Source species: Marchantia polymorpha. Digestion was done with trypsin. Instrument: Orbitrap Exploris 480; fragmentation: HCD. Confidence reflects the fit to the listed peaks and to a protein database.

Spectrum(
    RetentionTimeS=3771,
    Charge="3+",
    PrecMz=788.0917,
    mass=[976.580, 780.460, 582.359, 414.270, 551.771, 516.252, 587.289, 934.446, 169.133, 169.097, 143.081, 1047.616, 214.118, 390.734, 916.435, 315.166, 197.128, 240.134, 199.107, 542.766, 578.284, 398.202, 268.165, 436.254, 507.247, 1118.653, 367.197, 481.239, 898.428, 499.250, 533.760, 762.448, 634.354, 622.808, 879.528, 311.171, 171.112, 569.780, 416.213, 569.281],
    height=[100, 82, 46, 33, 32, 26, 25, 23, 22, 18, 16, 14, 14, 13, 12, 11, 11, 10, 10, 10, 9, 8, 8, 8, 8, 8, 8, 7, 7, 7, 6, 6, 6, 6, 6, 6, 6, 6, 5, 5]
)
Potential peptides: {"AAATTTTTTNPAAAAAPVPTPAPAVK": 0.90}
Chemical formula: C103H172N28O35 | Theoretical neutral mass: 2361.2540 Da | Precursor mass error: -0.3 ppm | Bonds covered: 12 of 25 | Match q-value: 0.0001 | From protein: CRAL-TRIO domain-containing protein (AXG93_725s1190, A0A176WE05) | Species: Marchantia polymorpha | Observed mass: 2361.253 Da | Order not fixed by the main ion series: T6-N10, P11-A14, P19-T20, P21-A22, P23-K26
Ion assignments: y4 = 414.270 | y6 = 582.359 | y8 = 780.460 | y8++ = 390.734 | y9 = 879.528 | y10 = 976.580 | y11 = 1047.616 | y12 = 1118.653 | b2 = 143.081 | b3 = 214.118 | b4 = 315.166 | b5 = 416.213 | b10 = 934.446 | y8-H2O = 762.448 | b5-H2O = 398.202 | b6-H2O = 499.250 | b10-H2O = 916.435 | int. PA = 169.097 | int. PV-CO = 169.133 | int. AV = 171.112 | int. PV = 197.128 | int. PT = 199.107 | int. PAA = 240.134 | int. APV = 268.165 | int. PAAA = 311.171 | int. PTPA = 367.197 | int. PAPAV = 436.254